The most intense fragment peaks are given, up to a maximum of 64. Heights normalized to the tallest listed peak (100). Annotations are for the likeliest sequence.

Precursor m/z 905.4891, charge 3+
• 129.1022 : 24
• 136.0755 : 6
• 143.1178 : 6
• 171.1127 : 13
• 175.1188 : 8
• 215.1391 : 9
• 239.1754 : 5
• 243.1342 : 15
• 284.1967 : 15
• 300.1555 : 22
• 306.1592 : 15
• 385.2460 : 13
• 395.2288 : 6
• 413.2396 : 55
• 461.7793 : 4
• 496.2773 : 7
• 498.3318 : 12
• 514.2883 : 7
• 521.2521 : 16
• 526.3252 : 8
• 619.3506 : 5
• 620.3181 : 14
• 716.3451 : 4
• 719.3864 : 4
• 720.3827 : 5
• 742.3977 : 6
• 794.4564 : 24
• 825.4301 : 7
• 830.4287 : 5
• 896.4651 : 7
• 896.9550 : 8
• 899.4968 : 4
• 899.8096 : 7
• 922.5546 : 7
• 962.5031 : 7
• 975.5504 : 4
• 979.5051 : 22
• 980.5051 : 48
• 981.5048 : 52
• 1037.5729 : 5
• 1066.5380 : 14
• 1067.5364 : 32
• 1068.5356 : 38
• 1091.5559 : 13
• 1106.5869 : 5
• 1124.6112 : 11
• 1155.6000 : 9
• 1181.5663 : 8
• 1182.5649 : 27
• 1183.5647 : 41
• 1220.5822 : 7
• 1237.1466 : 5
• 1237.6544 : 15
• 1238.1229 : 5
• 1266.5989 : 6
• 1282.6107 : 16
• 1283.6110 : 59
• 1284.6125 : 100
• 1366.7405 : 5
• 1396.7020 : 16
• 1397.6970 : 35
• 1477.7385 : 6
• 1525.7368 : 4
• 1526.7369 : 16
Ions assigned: 175.12 y1+; 794.46 y6+; 922.55 y7+; 461.78 y7++; 1037.57 y8+; 1124.61 y9+; 619.35 y10++; 1366.74 y11+; 962.50 y16++; 1091.56 y18++; 1155.60 y19++; 1237.15 y20++; 975.55 b8+; 1106.59 b9+; 1477.74 b12+; 896.96 b15++; 830.43 b14-H2O++; 899.50 parent-H2O+++; 899.81 parent-NH3+++; 136.08 immonium Y; 1237.65 y20++ iso1
Likeliest peptide: KLYKEEAIMELELSDKPFVLYR
Chance of being right: 0.90
PTMs: none; Precursor error: +2.0 ppm; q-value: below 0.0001; Protein match: Ribosome hibernation promoting factor (Amuc_0999, B2UQU2); Order not fixed by the main ion series: K1-L2, A7-I8, E10-L11, P17-Y21
Another precursor seems to contribute: IGIEITDSPYVVTNMR/2 at m/z 904.47, with 171.11 b2+; 284.20 b3+; 306.16 y2+; 413.24 b4+; 521.25 y4+; 526.33 b5+; 620.32 y5+; 719.39 y6+; 742.40 b7+; 979.51 y8+; 1066.54 y9+; 1181.57 y10+; 1282.61 y11+

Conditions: In terms of species, the sample is from Akkermansia muciniphila ATCC BAA-835. The peptides come from proteins digested with trypsin. These are HCD spectra acquired on Orbitrap Exploris 480.